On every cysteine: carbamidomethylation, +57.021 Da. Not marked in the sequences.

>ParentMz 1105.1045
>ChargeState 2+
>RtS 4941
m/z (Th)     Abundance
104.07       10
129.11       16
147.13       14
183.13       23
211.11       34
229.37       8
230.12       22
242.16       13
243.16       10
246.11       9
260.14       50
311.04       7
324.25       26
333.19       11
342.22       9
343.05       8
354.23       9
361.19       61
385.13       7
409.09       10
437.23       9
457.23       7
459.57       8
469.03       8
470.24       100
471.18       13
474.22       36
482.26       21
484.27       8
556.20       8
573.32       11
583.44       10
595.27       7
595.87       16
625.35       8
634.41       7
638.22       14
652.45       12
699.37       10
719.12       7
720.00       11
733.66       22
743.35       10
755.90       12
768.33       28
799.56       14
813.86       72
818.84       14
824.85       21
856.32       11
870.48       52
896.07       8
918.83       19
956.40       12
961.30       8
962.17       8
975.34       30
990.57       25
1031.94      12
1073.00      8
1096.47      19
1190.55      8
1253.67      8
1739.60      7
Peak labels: 147.13 (y(1)), 260.14 (y(2)), 470.24 (y(4)), 583.44 (y(5)), 743.35 (y(6)), 1253.67 (y(10)), 990.57 (y(17)++), 230.12 (b(2)), 361.19 (b(3)), 474.22 (b(4)), 573.32 (b(5)), 956.40 (b(9)), 1190.55 (b(11)), 595.87 (b(11)++), 652.45 (b(12)++), 813.86 (b(14)++), 870.48 (b(15)++), 129.11 (y(1)-H2O), 242.16 (y(2)-H2O), 457.23 (b(4)-NH3), 556.20 (b(5)-NH3), 333.19 (a(3)), 104.07 (Imm-M), 471.18 (y(4) 13C)
Proposed peptide: NDMLVGGIRPHLYCLPILK (prob. 0.99)
Mods: only the fixed ones | Backbone bonds with an ion: 12 of 18 | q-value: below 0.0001 | Observed mass: 2208.194 Da | Residues the ladder does not order: N1-D2, G6-R9, P10-H11, P16-I17

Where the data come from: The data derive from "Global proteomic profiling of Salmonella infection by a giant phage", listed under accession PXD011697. The sample originates from Salmonella phage SPN3US. Recorded for this sample: material: cells; medium: M9CA medium with glucose. Enzyme: trypsin. Instrument = Orbitrap Fusion Lumos. MS2 resolution: low (0.5 m/z tolerance).